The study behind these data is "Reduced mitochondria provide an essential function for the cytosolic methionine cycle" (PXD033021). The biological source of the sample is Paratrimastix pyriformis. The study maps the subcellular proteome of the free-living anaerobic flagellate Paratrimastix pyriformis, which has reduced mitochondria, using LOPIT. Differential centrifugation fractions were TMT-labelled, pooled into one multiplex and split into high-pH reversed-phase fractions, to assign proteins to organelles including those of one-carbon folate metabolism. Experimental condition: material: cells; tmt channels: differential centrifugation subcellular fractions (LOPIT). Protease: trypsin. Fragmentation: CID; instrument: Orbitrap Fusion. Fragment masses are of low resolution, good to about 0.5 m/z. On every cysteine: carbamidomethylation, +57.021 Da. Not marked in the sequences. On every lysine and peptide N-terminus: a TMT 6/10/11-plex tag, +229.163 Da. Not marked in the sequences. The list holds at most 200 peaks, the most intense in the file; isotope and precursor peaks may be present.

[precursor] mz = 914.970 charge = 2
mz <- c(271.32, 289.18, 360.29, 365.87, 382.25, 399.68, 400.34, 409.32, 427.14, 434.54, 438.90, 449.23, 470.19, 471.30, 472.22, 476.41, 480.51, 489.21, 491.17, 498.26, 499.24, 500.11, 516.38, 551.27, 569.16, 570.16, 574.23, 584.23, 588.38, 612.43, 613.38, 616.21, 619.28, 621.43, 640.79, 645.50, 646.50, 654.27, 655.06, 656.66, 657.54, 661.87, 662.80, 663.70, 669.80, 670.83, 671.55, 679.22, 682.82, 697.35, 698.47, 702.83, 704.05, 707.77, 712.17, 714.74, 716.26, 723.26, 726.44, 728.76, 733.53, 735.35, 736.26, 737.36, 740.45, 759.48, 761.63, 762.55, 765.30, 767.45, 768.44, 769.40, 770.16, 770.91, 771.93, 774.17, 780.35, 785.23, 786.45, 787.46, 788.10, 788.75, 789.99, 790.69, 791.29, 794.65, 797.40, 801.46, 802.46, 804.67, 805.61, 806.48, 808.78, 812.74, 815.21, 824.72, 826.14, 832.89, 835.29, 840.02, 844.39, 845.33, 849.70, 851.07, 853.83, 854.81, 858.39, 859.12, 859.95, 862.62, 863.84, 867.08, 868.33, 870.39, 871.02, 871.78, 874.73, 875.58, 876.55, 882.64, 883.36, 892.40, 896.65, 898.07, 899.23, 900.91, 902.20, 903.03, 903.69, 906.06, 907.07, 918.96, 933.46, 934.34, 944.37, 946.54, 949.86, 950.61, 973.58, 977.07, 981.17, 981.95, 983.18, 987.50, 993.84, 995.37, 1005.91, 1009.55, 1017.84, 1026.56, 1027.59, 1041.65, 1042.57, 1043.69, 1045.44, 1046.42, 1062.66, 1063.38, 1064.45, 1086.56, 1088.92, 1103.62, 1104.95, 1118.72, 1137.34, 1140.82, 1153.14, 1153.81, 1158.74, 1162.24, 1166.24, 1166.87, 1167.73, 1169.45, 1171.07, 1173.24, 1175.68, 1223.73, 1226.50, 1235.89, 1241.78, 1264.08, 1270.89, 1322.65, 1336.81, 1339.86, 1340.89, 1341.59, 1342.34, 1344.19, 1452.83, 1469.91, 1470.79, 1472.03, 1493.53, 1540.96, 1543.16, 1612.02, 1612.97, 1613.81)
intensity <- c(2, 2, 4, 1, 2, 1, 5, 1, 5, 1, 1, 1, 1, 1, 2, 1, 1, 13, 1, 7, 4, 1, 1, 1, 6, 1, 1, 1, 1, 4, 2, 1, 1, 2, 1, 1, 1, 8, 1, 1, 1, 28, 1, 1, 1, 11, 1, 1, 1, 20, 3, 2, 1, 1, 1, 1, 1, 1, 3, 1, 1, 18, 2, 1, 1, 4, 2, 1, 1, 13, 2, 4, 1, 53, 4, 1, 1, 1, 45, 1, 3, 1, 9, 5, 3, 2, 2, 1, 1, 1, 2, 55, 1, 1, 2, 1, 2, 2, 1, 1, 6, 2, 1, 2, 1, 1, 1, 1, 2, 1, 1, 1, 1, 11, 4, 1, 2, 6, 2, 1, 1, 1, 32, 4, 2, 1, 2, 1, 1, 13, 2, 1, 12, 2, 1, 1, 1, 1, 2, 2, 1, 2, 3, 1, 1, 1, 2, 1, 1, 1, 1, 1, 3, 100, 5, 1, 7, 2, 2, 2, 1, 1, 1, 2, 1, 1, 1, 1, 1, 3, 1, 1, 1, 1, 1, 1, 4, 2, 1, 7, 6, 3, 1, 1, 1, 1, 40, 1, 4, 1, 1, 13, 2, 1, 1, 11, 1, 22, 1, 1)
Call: GFGYIEFPTVEAAQA (prob. 99%)
Mods: only the fixed ones
Calculated monoisotopic mass: 1827.9246 Da
Share of listed intensity explained: 41%
Bonds covered: 9 of 14
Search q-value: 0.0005
Organism: Paratrimastix pyriformis
Observed mass: 1827.925 Da
Cleavage: one end was not made by the enzyme
Explained peaks: 360.29: y(4) | 489.21: y(5) | 786.45: y(8) | 933.46: y(9) | 1062.66: y(10) | 1175.68: y(11) | 767.45: b(5) | 896.65: b(6) | 1043.69: b(7) | 1241.78: b(9) | 1340.89: b(10) | 1469.91: b(11) | 1540.96: b(12) | 1612.02: b(13) | 906.06: p-18(2+) | 787.46: y(8)+i | 934.34: y(9)+i | 1470.79: b(11)+i | 1612.97: b(13)+i